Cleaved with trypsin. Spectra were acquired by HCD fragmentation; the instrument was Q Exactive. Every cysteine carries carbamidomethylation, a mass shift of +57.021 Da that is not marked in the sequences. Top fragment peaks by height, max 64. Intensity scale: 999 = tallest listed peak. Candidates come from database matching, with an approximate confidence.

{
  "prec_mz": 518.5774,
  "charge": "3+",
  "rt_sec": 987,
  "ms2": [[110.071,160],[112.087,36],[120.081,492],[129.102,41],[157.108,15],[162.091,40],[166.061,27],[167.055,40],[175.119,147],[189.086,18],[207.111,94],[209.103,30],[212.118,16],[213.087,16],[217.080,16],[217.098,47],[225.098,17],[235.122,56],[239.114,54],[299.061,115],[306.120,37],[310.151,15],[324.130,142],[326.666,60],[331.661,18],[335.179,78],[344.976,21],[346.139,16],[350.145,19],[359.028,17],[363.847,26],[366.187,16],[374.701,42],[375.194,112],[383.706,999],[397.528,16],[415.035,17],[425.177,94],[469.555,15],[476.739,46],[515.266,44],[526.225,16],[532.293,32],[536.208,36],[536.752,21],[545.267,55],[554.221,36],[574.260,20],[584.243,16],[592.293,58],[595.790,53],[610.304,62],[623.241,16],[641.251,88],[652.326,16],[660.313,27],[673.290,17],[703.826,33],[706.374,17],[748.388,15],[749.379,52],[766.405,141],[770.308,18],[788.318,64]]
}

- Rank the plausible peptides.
  FSETHADPHNSRR
Match probability: 99%

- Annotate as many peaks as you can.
  - 175.12: y1
- 532.29: y4
- 335.18: y5++
- 766.41: y6
- 383.71: y6++
- 476.74: y8++
- 545.27: y9++
- 595.79: y10++
- 397.53: y10+++
- 660.31: y11++
- 703.83: y12++
- 469.56: y12+++
- 673.29: b6
- 788.32: b7
- 157.11: y1-H2O
- 515.27: y4-NH3
- 652.33: y5-NH3
- 326.67: y5-NH3++
- 748.39: y6-H2O
- 749.38: y6-NH3
- 374.70: y6-H2O++
- 375.19: y6-NH3++
- 536.75: y9-NH3++
- 217.10: b2-H2O
- 346.14: b3-H2O
- 584.24: b5-H2O
- 770.31: b7-H2O
- 207.11: a2
- 189.09: SE-CO internal
- 209.10: HA internal
- 213.09: DP internal
- 217.08: SE internal
- 239.11: TH internal
- 310.15: THA internal
- 324.13: HAD internal
- 350.15: DPH internal
- 425.18: THAD internal
- 592.29: PHNSR internal
- 110.07: imm H
- 112.09: imm R-NH3
- 120.08: imm F